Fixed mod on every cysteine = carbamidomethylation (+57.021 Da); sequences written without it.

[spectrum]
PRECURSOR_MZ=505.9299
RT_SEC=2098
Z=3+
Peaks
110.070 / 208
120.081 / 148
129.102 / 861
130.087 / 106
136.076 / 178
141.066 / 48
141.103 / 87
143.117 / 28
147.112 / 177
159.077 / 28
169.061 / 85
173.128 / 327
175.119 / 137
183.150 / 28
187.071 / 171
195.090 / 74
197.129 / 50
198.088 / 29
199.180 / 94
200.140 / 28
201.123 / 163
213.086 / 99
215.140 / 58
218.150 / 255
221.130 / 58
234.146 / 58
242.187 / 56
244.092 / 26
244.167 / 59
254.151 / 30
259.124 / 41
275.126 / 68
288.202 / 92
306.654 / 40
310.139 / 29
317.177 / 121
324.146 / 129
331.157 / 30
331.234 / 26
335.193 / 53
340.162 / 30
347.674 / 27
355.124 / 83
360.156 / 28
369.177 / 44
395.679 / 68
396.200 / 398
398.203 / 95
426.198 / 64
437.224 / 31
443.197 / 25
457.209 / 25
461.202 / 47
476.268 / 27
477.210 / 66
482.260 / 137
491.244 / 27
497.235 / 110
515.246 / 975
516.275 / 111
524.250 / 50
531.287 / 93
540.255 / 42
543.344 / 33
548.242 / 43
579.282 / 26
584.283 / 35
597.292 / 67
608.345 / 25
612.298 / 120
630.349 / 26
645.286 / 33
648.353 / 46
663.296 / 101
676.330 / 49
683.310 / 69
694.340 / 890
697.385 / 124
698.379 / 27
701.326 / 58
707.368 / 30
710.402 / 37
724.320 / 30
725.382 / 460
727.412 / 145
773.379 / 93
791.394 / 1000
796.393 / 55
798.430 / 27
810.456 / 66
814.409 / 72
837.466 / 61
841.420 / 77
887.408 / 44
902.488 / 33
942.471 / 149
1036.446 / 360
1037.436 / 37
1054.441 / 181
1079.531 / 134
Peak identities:
| m/z | ion |
|---|---|
| 120.081 | immonium F |
| 129.102 | y(1)-H2O |
| 130.087 | y(1)-NH3 |
| 147.112 | y(1) |
| 159.077 | DA-CO internal |
| 187.071 | DA internal |
| 200.140 | b(2) |
| 213.086 | PD internal |
| 234.146 | y(2) |
| 306.654 | b(6)++ |
| 310.139 | PPD internal |
| 335.193 | y(3) |
| 347.674 | y(6)++ |
| 360.156 | PDF internal |
| 396.200 | y(7)++ |
| 426.198 | b(4)-H2O |
| 457.209 | PPDF internal |
| 461.202 | PDFT internal |
| 482.260 | y(4) |
| 497.235 | b(5)-H2O |
| 515.246 | b(5) |
| 579.282 | y(5)-H2O |
| 597.292 | y(5) |
| 612.298 | b(6) |
| 645.286 | PPDFTS internal |
| 676.330 | y(6)-H2O |
| 694.340 | y(6) |
| 697.385 | a(7) |
| 707.368 | b(7)-H2O |
| 725.382 | b(7) |
| 773.379 | y(7)-H2O |
| 791.394 | y(7) |
Putative peptide: KAEDAPLPPDFTSK, 99%
Chemical formula: C68H106N16O23
Monoisotopic mass: 1514.7617 Da
Error: +4.1 ppm
Backbone bonds with an ion: 10 of 13
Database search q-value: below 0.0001
Protein's organism: Sordaria macrospora
Measured neutral mass: 1514.768 Da
Order not fixed by the main ion series: K1-A2, E3-A5

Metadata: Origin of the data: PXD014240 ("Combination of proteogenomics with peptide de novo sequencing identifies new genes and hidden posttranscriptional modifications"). The sample is from Sordaria macrospora. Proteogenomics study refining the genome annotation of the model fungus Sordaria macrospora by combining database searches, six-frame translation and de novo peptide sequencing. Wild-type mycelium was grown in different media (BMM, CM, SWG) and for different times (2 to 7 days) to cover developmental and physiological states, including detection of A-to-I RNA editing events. The protease used was trypsin.